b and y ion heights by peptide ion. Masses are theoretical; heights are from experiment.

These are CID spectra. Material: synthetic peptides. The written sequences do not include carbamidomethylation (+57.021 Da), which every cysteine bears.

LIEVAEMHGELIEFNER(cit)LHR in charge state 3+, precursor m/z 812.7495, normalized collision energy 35
312.178  4 (y_2)
356.218  10 (b_3)
413.220  3 (y_6(2+))
425.262  8 (y_3)
455.286  5 (b_4)
486.754  3 (y_7(2+))
526.324  3 (b_5)
551.275  2 (y_8(2+))
555.268  1 (b_10(2+))
582.347  4 (y_4)
607.817  2 (y_9(2+))
611.810  3 (b_11(2+))
655.366  4 (b_6)
664.359  4 (y_10(2+))
668.352  5 (b_12(2+))
711.390  4 (y_5)
728.881  2 (y_11(2+))
732.874  5 (b_13(2+))
757.392  17 (y_12(2+))
786.407  8 (b_7)
825.433  15 (y_6)
825.921  12 (y_13(2+))
891.441  21 (y_14(2+))
923.466  8 (b_8)
927.951  2 (b_16(2+))
955.963  22 (y_15(2+))
972.501  7 (y_7)
980.487  3 (b_9)
991.481  75 (y_16(2+))
1041.015  43 (y_17(2+))
1063.035  2 (b_18(2+))
1101.544  7 (y_8)
1105.537  100 (y_18(2+))
1109.530  9 (b_10)
1131.565  10 (b_19(2+))
1162.079  2 (y_19(2+))
1214.628  1 (y_9)
1222.614  7 (b_11)
1327.712  1 (y_10)
1335.698  5 (b_12)
1464.740  3 (b_13)
1611.809  1 (b_14)

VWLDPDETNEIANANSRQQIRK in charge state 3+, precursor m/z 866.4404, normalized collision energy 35
286.155  9 (b_2)
399.239  2 (b_3)
414.762  2 (y_6(2+))
514.266  6 (b_4)
515.299  2 (y_8(2+))
643.358  2 (y_11(2+))
699.900  1 (y_12(2+))
821.443  1 (y_14(2+))
828.516  1 (y_6)
936.488  6 (y_16(2+))
994.001  3 (y_17(2+))
1027.482  1 (b_18(2+))
1042.528  100 (y_18(2+))
1091.512  2 (b_19(2+))
1100.628  52 (y_9)
1148.054  4 (b_20(2+))
1156.583  84 (y_20(2+))
1249.623  1 (y_21(2+))

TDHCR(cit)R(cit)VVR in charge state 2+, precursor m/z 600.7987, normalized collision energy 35
175.119  7 (y_1)
274.187  16 (y_2)
336.132  5 (b_5(2+))
354.141  18 (b_3)
373.256  17 (y_3)
424.232  3 (y_6(2+))
492.761  100 (y_7(2+))
513.743  3 (b_8(2+))
514.171  12 (b_4)
530.341  30 (y_4)
550.275  10 (y_8(2+))
671.257  7 (b_5)
687.426  8 (y_5)
828.342  3 (b_6)
847.457  24 (y_6)
927.410  9 (b_7)
984.516  5 (y_7)
1026.479  14 (b_8)

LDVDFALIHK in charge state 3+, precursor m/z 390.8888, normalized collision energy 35
147.113  1 (y_1)
229.118  17 (b_2)
255.674  2 (y_4(2+))
284.172  2 (y_2)
291.192  1 (y_5(2+))
328.187  1 (b_3)
364.726  13 (y_6(2+))
397.256  4 (y_3)
422.240  10 (y_7(2+))
443.214  3 (b_4)
471.774  97 (y_8(2+))
510.340  6 (y_4)
512.777  1 (b_9(2+))
529.287  100 (y_9(2+))
581.377  1 (y_5)
590.282  3 (b_5)
661.319  4 (b_6)
728.445  2 (y_6)
843.472  2 (y_7)

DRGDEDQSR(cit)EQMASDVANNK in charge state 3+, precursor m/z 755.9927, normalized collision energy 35
223.622  1 (y_4(2+))
261.156  7 (y_2)
287.117  2 (b_5(2+))
329.157  2 (b_3)
330.669  2 (y_6(2+))
374.185  1 (y_7(2+))
375.199  18 (y_3)
409.704  2 (y_8(2+))
444.184  4 (b_4)
446.236  38 (y_4)
452.176  3 (b_8(2+))
475.224  4 (y_9(2+))
530.718  10 (b_9(2+))
539.253  7 (y_10(2+))
545.304  14 (y_5)
573.226  7 (b_5)
595.239  15 (b_10(2+))
603.775  5 (y_11(2+))
659.269  22 (b_11(2+))
660.331  21 (y_6)
682.317  15 (y_12(2+))
688.253  9 (b_6)
724.789  88 (b_12(2+))
725.833  16 (y_13(2+))
747.363  100 (y_7)
760.308  6 (b_13(2+))
803.824  21 (b_14(2+))
816.312  10 (b_7)
818.400  59 (y_8)
847.376  3 (y_15(2+))
861.337  26 (b_15(2+))
903.344  15 (b_8)
910.871  51 (b_16(2+))
911.897  5 (y_16(2+))
946.390  45 (b_17(2+))
949.441  28 (y_9)
969.411  3 (y_17(2+))
997.921  4 (y_18(2+))
1003.411  23 (b_18(2+))
1060.429  35 (b_9)
1075.972  2 (y_19(2+))
1077.499  9 (y_10)
1189.472  10 (b_10)
1206.542  8 (y_11)
1317.530  7 (b_11)
1363.627  3 (y_12)
1519.608  2 (b_13)
1606.640  2 (b_14)

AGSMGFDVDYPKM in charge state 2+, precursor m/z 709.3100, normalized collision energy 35
216.098  3 (b_3)
278.153  9 (y_2)
347.138  3 (b_4)
375.206  99 (y_3)
404.160  4 (b_5)
538.269  53 (y_4)
551.228  8 (b_6)
601.765  16 (y_10(2+))
634.784  3 (b_12(2+))
645.281  25 (y_11(2+))
653.296  36 (y_5)
666.255  13 (b_7)
673.791  7 (y_12(2+))
752.365  17 (y_6)
765.324  17 (b_8)
867.392  43 (y_7)
880.351  48 (b_9)
1014.460  31 (y_8)
1043.414  100 (b_10)
1071.482  74 (y_9)
1140.467  7 (b_11)
1202.522  8 (y_10)
1268.562  2 (b_12)
1289.554  2 (y_11)

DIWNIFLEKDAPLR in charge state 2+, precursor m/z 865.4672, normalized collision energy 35
385.256  15 (y_3)
415.198  4 (b_3)
456.293  79 (y_4)
471.274  2 (y_8(2+))
529.241  24 (b_4)
544.809  3 (y_9(2+))
571.320  21 (y_5)
601.351  2 (y_10(2+))
642.325  27 (b_5)
658.372  16 (y_11(2+))
699.415  35 (y_6)
751.412  57 (y_12(2+))
789.393  12 (b_6)
807.954  32 (y_13(2+))
828.457  43 (y_7)
902.477  6 (b_7)
941.541  41 (y_8)
1031.520  14 (b_8)
1088.610  100 (y_9)
1159.615  4 (b_9)
1201.694  23 (y_10)
1274.642  70 (b_10)
1315.737  13 (y_11)
1345.679  11 (b_11)
1501.816  2 (y_12)
1555.816  2 (b_13)

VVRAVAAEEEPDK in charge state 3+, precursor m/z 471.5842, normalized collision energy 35
147.113  3 (y_1)
199.144  4 (b_2)
213.645  1 (b_4(2+))
244.621  3 (y_4(2+))
262.140  4 (y_2)
263.179  13 (b_5(2+))
298.698  20 (b_6(2+))
309.142  7 (y_5(2+))
334.216  33 (b_7(2+))
355.245  5 (b_3)
359.193  54 (y_3)
373.664  26 (y_6(2+))
398.737  56 (b_8(2+))
409.182  100 (y_7(2+))
426.282  12 (b_4)
444.701  37 (y_8(2+))
463.259  56 (b_9(2+))
488.235  37 (y_4)
525.351  37 (b_5)
527.780  24 (b_10(2+))
529.754  2 (y_10(2+))
576.306  2 (b_11(2+))
596.388  73 (b_6)
607.804  31 (y_11(2+))
617.278  93 (y_5)
633.820  12 (b_12(2+))
657.338  9 (y_12(2+))
667.425  51 (b_7)
746.320  69 (y_6)
796.468  15 (b_8)
817.357  22 (y_7)
888.395  12 (y_8)
925.510  2 (b_9)
1054.553  2 (b_10)